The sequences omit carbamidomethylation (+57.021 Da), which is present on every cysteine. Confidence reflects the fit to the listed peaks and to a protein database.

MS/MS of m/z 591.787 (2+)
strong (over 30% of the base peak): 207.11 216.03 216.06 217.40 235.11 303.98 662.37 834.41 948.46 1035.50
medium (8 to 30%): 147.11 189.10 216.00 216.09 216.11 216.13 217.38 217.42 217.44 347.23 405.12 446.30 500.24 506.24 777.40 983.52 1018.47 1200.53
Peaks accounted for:
y1	147.11
a2	207.11
b2	235.11
y3	347.23
y4	446.30
y6	662.37
y7	777.40
y8	834.41
y9	948.46
y10-NH3	1018.47
y10	1035.50
Potential peptides:
1. FSNGDSEVTVK - confident
Mods: none
Elemental formula: C50H79N13O20
Theoretical neutral mass: 1181.5564 Da
Intensity explained: 49%
Cleavages seen: 8 of 10
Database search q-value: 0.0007
From protein: Sodium/potassium/calcium exchanger 3 (slc24a3, A0A8N7T746)
Protein's organism: Danio rerio
Order taken from the database: S6-E7, T9-V10

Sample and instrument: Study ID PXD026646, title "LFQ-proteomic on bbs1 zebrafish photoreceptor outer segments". This sample is of Danio rerio origin. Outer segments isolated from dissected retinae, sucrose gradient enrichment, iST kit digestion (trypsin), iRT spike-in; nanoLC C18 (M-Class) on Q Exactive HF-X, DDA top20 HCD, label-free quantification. Sample details: material: photoreceptor outer segments (retina); genotype: wild type sibling; time: adult, 5 months; extract: sucrose gradient enriched outer segments. The proteins underwent trypsin digestion. Acquired with HCD fragmentation.